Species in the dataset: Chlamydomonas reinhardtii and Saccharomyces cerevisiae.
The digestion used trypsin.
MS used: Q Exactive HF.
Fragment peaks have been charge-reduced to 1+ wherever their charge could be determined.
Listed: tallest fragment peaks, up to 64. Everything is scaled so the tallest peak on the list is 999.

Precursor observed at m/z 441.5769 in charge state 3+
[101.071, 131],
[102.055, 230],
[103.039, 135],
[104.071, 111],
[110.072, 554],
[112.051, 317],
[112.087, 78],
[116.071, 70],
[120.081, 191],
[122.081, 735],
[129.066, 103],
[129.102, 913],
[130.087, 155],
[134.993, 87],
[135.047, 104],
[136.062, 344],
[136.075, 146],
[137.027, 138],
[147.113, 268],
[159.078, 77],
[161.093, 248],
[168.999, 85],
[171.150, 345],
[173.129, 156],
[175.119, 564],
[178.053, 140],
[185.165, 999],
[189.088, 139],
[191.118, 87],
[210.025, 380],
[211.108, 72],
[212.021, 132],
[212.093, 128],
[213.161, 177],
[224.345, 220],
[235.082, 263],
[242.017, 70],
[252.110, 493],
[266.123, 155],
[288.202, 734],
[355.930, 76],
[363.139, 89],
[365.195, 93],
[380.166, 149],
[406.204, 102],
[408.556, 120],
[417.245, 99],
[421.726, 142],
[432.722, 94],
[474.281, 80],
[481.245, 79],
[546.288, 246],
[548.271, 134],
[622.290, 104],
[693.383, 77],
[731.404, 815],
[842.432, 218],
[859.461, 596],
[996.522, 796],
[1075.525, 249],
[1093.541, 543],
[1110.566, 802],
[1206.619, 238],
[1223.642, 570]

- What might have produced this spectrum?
  VLNHQGKEEIR, probability 0.99

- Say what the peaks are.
  a2 (185.165), y6 (731.404), y9 (1110.566), y8 (996.522), y2 (288.202), y7 (859.461), y10 (1223.642), y1 (175.119), immonium H (110.072), y9-NH3 (1093.541), int NH (252.110), y4 (546.288), y10-NH3 (1206.619), immonium E (102.055), y7-NH3 (842.432), b2 (213.161), int HQ (266.123), int NHQ (380.166), y7-NH3++ (421.726), immonium Q (101.071), y10+++ (408.556), y3 (417.245), int LNH (365.195), immonium R-NH3 (112.087)